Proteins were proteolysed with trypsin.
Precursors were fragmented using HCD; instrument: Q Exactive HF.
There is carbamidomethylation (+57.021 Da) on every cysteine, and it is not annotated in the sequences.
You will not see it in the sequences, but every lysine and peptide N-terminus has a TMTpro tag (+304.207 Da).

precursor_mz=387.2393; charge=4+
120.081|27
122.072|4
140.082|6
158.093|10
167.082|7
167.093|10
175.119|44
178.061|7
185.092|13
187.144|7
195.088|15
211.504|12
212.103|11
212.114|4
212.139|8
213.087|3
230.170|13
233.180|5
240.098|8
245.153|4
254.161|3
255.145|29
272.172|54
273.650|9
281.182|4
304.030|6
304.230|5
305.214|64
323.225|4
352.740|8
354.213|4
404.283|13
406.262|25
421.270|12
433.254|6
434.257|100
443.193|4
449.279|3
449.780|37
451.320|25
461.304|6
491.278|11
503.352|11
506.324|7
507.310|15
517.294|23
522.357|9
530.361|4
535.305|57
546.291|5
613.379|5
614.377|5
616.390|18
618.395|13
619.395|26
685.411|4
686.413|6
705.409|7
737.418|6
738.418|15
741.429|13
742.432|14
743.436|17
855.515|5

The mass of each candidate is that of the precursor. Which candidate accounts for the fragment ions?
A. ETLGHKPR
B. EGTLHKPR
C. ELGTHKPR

Option: A; peptide: ETLGHKPR. Matched ions (b and y): 11 for A, 9 for B and 8 for C.

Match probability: 99%
Fragment matches: {"y1-NH3": 158.093, "internal-GH-CO": 167.093, "y1": 175.119, "internal-GH": 195.088, "y2-H2O": 254.161, "y2-NH3": 255.145, "y2": 272.172, "y4³⁺": 281.182, "tag ion": 305.214, "y3²⁺": 352.740, "a1": 406.262, "y4²⁺": 421.270, "b1": 434.257, "y5²⁺": 449.780, "y6²⁺": 506.324, "a2": 507.310, "b2-H2O": 517.294, "internal-KP": 530.361, "b2": 535.305, "b7²⁺": 686.413, "b4": 705.409}